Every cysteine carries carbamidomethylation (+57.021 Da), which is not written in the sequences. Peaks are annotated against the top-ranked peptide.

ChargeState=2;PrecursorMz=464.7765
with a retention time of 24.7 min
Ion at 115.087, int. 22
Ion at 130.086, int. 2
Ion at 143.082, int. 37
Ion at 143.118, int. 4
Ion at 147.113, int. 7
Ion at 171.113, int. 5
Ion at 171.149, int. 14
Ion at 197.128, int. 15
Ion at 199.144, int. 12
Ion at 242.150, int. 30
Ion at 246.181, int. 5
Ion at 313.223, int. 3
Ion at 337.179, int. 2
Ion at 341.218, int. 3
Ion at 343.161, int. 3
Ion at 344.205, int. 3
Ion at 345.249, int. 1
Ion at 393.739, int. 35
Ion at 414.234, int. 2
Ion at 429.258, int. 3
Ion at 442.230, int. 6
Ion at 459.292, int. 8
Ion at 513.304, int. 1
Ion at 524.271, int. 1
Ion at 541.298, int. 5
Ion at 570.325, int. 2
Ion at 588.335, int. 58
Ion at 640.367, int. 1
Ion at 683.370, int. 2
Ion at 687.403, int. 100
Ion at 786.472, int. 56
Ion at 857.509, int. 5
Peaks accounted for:
115.09	a2+
130.09	y1-NH3+
143.08	b2+
143.12	int. AV-CO
147.11	y1+
171.11	int. AV
171.15	int. VV-CO
199.14	int. VV
242.15	b3+
246.18	y2+
313.22	a4+
341.22	b4+
343.16	int. VEN
344.21	y6++
345.25	y3+
393.74	y7++
429.26	y8++
442.23	int. VVEN
459.29	y4+
570.33	y5-H2O+
588.34	y5+
683.37	b7+
687.40	y6+
786.47	y7+
857.51	y8+
Candidate: AAVVENVVK
Confidence: secure
Modifications: none; Formula: C41H73N11O13; Theoretical neutral mass: 927.5389 Da; Error: -0.5 ppm; Intensity explained: 94%; Bonds covered: 8 of 8; Neutral mass: 927.538 Da

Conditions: Sample details: run type: standard. Fragmentation | HCD. Source: synthetic peptides.